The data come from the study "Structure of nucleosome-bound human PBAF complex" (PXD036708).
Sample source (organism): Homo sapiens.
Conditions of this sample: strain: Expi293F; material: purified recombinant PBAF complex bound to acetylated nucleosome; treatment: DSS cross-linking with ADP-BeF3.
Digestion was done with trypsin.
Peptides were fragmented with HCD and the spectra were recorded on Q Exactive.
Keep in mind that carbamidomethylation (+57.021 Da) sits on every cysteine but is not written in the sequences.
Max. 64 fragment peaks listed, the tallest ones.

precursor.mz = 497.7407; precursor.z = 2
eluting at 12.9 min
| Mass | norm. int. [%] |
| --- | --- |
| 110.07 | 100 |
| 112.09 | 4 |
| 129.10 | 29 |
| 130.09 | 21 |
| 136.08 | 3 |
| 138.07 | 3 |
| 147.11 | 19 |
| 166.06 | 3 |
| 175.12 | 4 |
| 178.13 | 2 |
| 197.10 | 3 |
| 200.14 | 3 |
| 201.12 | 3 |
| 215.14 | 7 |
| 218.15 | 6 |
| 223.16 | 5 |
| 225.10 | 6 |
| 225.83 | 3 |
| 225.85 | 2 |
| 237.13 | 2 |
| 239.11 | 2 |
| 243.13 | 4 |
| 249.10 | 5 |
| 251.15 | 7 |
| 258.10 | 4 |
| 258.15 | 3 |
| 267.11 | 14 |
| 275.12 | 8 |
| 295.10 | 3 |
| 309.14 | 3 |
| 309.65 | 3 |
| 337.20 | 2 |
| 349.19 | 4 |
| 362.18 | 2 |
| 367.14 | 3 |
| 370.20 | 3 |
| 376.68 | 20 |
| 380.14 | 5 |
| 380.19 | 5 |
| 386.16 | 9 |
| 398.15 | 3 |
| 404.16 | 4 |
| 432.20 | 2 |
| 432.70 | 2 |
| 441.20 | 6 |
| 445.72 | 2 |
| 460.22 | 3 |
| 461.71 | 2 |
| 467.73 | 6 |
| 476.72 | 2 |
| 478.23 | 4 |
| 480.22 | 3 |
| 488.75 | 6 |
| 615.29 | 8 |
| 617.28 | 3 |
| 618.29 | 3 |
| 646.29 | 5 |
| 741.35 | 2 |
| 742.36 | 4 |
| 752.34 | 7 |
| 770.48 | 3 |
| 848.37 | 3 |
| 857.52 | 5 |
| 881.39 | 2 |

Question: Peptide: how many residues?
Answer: It contains 8 residues.

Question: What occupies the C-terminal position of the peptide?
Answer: K = lysine.

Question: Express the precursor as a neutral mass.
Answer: 993.467 Da, the result of (m/z minus 1.00728) times 2.

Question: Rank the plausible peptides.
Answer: IEHHEMAK
Confidence in the match: very strong, 99%
Runners-up: nothing close

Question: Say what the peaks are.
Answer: 110.07 [imm. H]; 129.10 [y1-18]; 130.09 [y1-17]; 376.68 [y6^2+]; 147.11 [y1]; 267.11 [EH internal]; 386.16 [EHH-18 internal]; 615.29 [y5]; 275.12 [HH internal]; 215.14 [a2]; 752.34 [y6]; 218.15 [y2]; 441.20 [y7^2+]; 380.19 [b3]; 249.10 [EH-18 internal]; 646.29 [b5]; 478.23 [y4]; 404.16 [EHH internal]; 349.19 [y3]; 243.13 [b2]; 848.37 [b7]; 200.14 [y2-18]; 201.12 [y2-17]; 460.22 [y4-18]; 239.11 [EH-28 internal]; 881.39 [y7]; 362.18 [b3-18]

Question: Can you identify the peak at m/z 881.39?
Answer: At m/z 881.39 the ion is y7, which denotes the last 7 residues (EHHEMAK), charge 1+.

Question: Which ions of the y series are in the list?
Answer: y1, y2, y3, y4, y5, y6 and y7.